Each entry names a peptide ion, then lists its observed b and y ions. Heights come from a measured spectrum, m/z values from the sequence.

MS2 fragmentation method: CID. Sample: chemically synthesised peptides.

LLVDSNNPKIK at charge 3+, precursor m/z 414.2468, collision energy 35
{147.113, 4} y1; {194.650, 2} y3++; {227.175, 34} b2; {243.176, 2} y4++; {260.197, 19} y2;
{300.197, 26} y5++; {326.244, 11} b3; {357.219, 23} y6++; {388.292, 7} y3; {400.735, 11} y7++;
{441.271, 5} b4; {458.248, 11} y8++; {485.345, 2} y4; {491.272, 22} b9++; {507.783, 100} y9++;
{528.303, 11} b5; {547.814, 3} b10++; {564.325, 30} y10++; {599.388, 19} y5; {642.346, 10} b6;
{713.430, 4} y6; {756.389, 2} b7; {800.462, 2} y7

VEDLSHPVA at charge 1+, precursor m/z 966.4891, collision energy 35
{423.235, 6} y4; {457.229, 1} b4; {510.267, 4} y5; {544.261, 3} b5; {623.351, 13} y6;
{681.320, 100} b6; {738.378, 13} y7; {778.373, 8} b7; {867.421, 1} y8; {877.441, 53} b8

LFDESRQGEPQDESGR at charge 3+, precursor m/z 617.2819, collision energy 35
{261.160, 7} b2; {319.172, 2} y3; {376.187, 2} b3; {394.680, 57} y7++; {448.215, 4} y4;
{467.225, 2} b8++; {487.712, 1} y9++; {505.229, 2} b4; {531.746, 33} b9++; {551.742, 3} y10++;
{563.242, 10} y5; {580.273, 2} b10++; {592.261, 1} b5; {629.792, 4} y11++; {644.302, 4} b11++;
{673.308, 11} y12++; {691.301, 4} y6; {701.815, 2} b12++; {737.829, 10} y13++; {748.362, 3} b6;
{766.337, 2} b13++; {788.353, 37} y7; {795.343, 100} y14++; {868.877, 11} y15++; {876.421, 2} b7;
{917.396, 1} y8; {933.442, 2} b8; {1062.485, 26} b9

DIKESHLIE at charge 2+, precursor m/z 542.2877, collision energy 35
{229.118, 20} b2; {243.632, 3} b4++; {256.147, 1} y4++; {261.145, 28} y2; {355.677, 15} b6++;
{357.213, 6} b3; {364.185, 1} y6++; {374.229, 5} y3; {412.219, 100} b7++; {428.232, 48} y7++;
{468.761, 79} b8++; {484.774, 93} y8++; {486.256, 27} b4; {511.287, 12} y4; {573.288, 4} b5;
{598.320, 7} y5; {710.347, 24} b6; {727.362, 15} y6; {823.431, 49} b7; {855.457, 22} y7;
{936.515, 8} b8

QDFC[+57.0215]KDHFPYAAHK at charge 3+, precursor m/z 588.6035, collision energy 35
{244.093, 4} b2; {343.685, 18} y6++; {391.161, 4} b3; {417.219, 14} y7++; {426.246, 2} y4;
{466.190, 6} b7++; {485.748, 8} y8++; {539.724, 24} b8++; {543.262, 6} y9++; {551.192, 2} b4;
{607.309, 2} y10++; {669.782, 14} b10++; {686.362, 100} y6; {687.325, 47} y11++; {740.819, 2} b12++;
{760.859, 10} y12++; {794.314, 2} b6; {809.349, 29} b13++; {818.372, 12} y13++; {833.430, 10} y7;
{931.373, 4} b7; {1078.441, 4} b8

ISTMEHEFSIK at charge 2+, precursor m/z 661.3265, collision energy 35
{201.123, 2} b2; {260.197, 3} y2; {302.171, 5} b3; {347.229, 11} y3; {380.703, 4} y6++;
{414.681, 2} b7++; {433.212, 1} b4; {445.224, 3} y7++; {494.297, 26} y4; {510.745, 20} y8++;
{531.732, 1} b9++; {561.268, 100} y9++; {562.254, 35} b5; {604.784, 98} y10++; {623.340, 24} y5;
{699.313, 10} b6; {760.399, 74} y6; {828.356, 20} b7; {889.441, 56} y7; {975.424, 19} b8;
{1020.482, 34} y8; {1062.456, 13} b9; {1121.530, 30} y9; {1175.540, 13} b10; {1208.562, 9} y10

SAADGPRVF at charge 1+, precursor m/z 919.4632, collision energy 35
{518.309, 2} y4; {575.330, 100} y5; {655.316, 5} b7; {754.384, 4} b8

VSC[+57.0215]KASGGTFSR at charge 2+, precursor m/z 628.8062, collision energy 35
{262.151, 2} y2; {347.138, 6} b3; {409.219, 3} y3; {455.741, 10} y9++; {475.233, 10} b4;
{498.234, 2} b10++; {510.267, 4} y4; {535.756, 57} y10++; {541.750, 3} b11++; {546.270, 20} b5;
{567.289, 9} y5; {579.272, 37} y11++; {624.310, 12} y6; {690.324, 2} b7; {711.342, 73} y7;
{747.345, 2} b8; {782.379, 100} y8; {848.393, 2} b9; {910.474, 23} y9; {1070.505, 4} y10;
{1082.494, 2} b11

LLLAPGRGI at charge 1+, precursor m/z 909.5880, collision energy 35
{340.259, 3} b3; {411.297, 4} b4; {499.299, 19} y5; {508.349, 1} b5; {570.336, 9} y6;
{683.420, 6} y7; {721.472, 47} b7; {778.493, 19} b8; {796.504, 100} y8